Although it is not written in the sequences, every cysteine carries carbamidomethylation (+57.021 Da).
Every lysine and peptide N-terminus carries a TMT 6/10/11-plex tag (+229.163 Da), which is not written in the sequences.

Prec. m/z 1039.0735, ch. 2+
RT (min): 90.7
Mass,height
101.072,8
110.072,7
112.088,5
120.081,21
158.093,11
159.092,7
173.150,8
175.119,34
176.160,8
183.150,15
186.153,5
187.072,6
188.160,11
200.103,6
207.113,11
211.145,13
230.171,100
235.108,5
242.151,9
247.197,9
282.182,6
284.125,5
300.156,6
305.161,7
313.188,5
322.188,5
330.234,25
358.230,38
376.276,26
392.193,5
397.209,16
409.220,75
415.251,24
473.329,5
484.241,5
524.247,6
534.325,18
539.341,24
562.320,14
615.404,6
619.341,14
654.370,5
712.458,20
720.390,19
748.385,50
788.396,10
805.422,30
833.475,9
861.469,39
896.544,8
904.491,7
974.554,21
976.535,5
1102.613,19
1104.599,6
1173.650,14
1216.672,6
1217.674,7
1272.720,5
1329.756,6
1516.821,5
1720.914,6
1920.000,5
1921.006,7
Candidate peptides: {"QGFGELLQAVPLADSFR": 0.99}
Modifications: only the fixed ones; Calculated monoisotopic mass: 2076.1207 Da; Bonds covered: 14 of 16; Protein match: DNA repair nuclease/redox regulator APEX1 (Apex1, P28352); Location: 237-253; Species: Mus musculus; Precursor neutral mass: 2076.132 Da; Residues the ladder does not order: P11-A13
Explained peaks:
175.119	y1
322.188	y2
409.220	y3
524.247	y4
805.422	y7
904.491	y8
1216.672	y11
1329.756	y12
358.230	b1
415.251	b2
562.320	b3
619.341	b4
748.385	b5
861.469	b6
974.554	b7
1102.613	b8
1173.650	b9
1272.720	b10
158.093	y1-NH3
305.161	y2-NH3
392.193	y3-NH3
788.396	y7-NH3
330.234	a1
534.325	a3
720.390	a5
833.475	a6
183.150	int. PL-CO
187.072	int. GE
200.103	int. QA
207.113	int. SF-CO
211.145	int. PL
235.108	int. SF
242.151	int. LQ
282.182	int. PLA
300.156	int. GEL
313.188	int. LQA
397.209	int. PLAD
484.241	int. PLADS
101.072	immonium Q
112.088	immonium R-NH3
120.081	immonium F
230.171	intact tag
1217.674	y11 M+1

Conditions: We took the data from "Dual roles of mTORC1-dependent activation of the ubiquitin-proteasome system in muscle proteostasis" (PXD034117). Origin (species): Mus musculus. Sample conditions: material: skeletal muscle. Enzymatic digestion was performed using trypsin. The measurements were made on Q Exactive HF.